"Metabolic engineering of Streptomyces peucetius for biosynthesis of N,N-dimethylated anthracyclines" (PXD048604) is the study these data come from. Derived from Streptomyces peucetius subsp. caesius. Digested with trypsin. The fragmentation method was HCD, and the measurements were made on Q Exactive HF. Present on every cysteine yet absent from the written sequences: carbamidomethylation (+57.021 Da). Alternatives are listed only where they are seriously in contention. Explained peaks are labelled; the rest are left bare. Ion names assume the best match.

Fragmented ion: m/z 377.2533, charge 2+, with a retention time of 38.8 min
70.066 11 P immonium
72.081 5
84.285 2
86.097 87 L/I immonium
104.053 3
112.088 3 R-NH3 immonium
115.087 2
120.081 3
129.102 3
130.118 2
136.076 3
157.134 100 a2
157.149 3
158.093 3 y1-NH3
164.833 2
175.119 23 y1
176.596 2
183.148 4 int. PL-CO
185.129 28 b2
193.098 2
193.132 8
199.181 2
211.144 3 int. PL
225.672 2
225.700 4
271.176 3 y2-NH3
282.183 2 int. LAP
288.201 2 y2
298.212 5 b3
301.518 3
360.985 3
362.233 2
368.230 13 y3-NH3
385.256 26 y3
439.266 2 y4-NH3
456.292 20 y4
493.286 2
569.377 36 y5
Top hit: AILAPLR
Confidence: very high
Also possible: none found
Modified residues: none | Formula: C35H64N10O8 | Calculated monoisotopic mass: 752.4909 Da | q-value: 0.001